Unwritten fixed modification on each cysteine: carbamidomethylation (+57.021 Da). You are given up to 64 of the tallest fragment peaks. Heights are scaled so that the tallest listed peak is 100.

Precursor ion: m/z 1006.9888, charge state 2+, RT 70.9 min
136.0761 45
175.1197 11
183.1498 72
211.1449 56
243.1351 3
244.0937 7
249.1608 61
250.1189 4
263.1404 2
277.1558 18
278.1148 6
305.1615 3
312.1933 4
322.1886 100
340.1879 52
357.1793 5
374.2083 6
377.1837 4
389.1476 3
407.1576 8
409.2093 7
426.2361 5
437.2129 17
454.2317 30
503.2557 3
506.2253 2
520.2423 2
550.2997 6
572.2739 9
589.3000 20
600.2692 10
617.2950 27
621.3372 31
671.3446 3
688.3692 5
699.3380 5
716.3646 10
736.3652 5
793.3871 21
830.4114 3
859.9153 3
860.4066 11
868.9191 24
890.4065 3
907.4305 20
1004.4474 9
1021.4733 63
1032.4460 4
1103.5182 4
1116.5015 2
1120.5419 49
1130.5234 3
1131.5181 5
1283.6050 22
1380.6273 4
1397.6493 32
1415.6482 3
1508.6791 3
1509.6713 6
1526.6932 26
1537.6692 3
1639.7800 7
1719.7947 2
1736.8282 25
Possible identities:
* YIPLENYVNNGDALDFR	99%
Monoisotopic mass: 2011.9640 Da; Precursor error: -0.5 ppm; Matched intensity: 91%; Bonds covered: 15 of 16; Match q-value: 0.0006; Protein: Merozoite surface protein MSA180 (PF3D7_1014100, Q8IJQ4); Taxon: Plasmodium falciparum; Peptide ends: one end was not made by the enzyme; Order taken from the database: Y1-I2
What each peak is:
136.0761 45 imm. Y
175.1197 11 y1
183.1498 72 IP-CO internal
211.1449 56 IP internal
243.1351 3 LE internal
244.0937 7 EN internal
249.1608 61 a2
250.1189 4 NY-CO internal
263.1404 2 YV internal
277.1558 18 b2
278.1148 6 NY internal
305.1615 3 y2-NH3
312.1933 4 ?
322.1886 100 y2
340.1879 52 PLE internal
357.1793 5 LEN internal
374.2083 6 b3
377.1837 4 NYV internal
389.1476 3 ENY-H2O internal
407.1576 8 ENY internal
409.2093 7 ?
426.2361 5 ?
437.2129 17 y3
454.2317 30 PLEN internal
503.2557 3 ?
506.2253 2 ENYV internal
520.2423 2 LENY internal
550.2997 6 y4
572.2739 9 ?
589.3000 20 ?
600.2692 10 ?
617.2950 27 PLENY internal
621.3372 31 y5
671.3446 3 ?
688.3692 5 ?
699.3380 5 ?
716.3646 10 PLENYV internal
736.3652 5 y6
793.3871 21 y7
830.4114 3 ?
859.9153 3 y15-H2O(2+)
860.4066 11 y15-NH3(2+)
868.9191 24 y15(2+)
890.4065 3 y8-NH3
907.4305 20 y8
1004.4474 9 y9-NH3
1021.4733 63 y9
1032.4460 4 ?
1103.5182 4 y10-NH3
1116.5015 2 ?
1120.5419 49 y10
1130.5234 3 ?
1131.5181 5 ?
1283.6050 22 y11
1380.6273 4 y12-NH3
1397.6493 32 y12
1415.6482 3 ?
1508.6791 3 y13-H2O
1509.6713 6 y13-NH3
1526.6932 26 y13
1537.6692 3 ?
1639.7800 7 y14
1719.7947 2 y15-NH3
1736.8282 25 y15

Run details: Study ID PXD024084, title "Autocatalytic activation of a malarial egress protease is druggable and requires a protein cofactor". Sample origin: Plasmodium falciparum 3D7. Sample details: material: schizonts (in human erythrocytes); extract: anti-HA immunoprecipitate, SDS-PAGE gel band; fraction: gel band I. Cleavage enzyme: trypsin. Measured on Orbitrap Fusion Lumos (HCD).